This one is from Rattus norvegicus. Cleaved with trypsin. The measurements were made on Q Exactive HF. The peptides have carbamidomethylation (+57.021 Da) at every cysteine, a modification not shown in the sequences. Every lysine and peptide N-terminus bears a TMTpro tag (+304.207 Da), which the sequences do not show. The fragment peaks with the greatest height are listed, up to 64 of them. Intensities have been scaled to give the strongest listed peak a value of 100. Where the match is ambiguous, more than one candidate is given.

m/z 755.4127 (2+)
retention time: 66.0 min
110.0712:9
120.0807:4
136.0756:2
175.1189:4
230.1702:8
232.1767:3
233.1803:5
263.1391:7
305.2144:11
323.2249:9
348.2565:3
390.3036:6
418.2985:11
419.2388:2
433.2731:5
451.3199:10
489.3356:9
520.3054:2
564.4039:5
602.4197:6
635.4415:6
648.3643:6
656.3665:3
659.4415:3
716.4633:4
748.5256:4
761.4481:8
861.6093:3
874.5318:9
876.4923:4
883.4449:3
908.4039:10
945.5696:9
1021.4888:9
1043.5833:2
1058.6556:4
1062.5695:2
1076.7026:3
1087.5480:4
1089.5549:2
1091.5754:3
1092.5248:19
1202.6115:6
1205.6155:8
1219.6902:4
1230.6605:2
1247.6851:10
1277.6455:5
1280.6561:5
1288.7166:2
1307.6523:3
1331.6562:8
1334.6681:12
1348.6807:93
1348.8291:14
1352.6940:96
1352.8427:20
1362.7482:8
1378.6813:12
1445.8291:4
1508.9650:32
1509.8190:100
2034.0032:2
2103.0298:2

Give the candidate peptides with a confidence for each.
LALGGCTNRPF (99%)

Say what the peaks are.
{"y2": 263.1391, "y3": 419.2388, "y8": 908.4039, "y9": 1021.4888, "y10": 1092.5248, "b1": 418.2985, "b2": 489.3356, "b3": 602.4197, "b4": 659.4415, "b5": 716.4633, "b6": 876.4923, "b8": 1091.5754, "b9": 1247.6851, "b9-NH3": 1230.6605, "a1": 390.3036, "a9": 1219.6902, "p": 1509.8190, "immonium F": 120.0807, "tag ion": 305.2144}

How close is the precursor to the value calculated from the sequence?
Expected m/z 755.4120; deviation +0.9 ppm.

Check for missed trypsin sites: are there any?
It has none.